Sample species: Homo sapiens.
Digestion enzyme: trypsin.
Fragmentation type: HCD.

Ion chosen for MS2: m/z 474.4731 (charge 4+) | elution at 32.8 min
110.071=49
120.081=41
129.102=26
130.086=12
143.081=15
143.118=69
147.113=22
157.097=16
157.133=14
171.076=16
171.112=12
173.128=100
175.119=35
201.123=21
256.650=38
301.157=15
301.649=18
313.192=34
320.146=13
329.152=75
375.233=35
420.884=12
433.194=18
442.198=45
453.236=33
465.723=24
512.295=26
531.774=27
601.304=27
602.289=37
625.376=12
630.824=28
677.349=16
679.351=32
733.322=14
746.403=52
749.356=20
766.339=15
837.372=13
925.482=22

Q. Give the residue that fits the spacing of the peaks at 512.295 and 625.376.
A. They sit 113.081 apart, and that matches leucine or isoleucine (L/I) (residue mass 113.084).

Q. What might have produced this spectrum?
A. M(ox)STDSPPTHGQDIHVTR
Est. probability: 0.99

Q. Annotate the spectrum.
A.
175.12,y1
375.23,y3
512.30,y4
256.65,y4++
625.38,y5
313.19,y5++
925.48,y8
531.77,y9++
630.82,y11++
420.88,y11+++
679.35,y12++
453.24,y12+++
171.08,b2-CH4SO
110.07,Imm-H

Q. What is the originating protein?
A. Spermatogenesis-associated protein 19, mitochondrial (SPATA19, Q7Z5L4), residues 71 to 87.

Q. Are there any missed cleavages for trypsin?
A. Missed cleavages: none.

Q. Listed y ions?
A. y1, y3, y4, y5, y8, y9, y11 and y12.

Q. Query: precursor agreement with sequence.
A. The theoretical m/z is 474.4733, which gives an error of -0.3 ppm.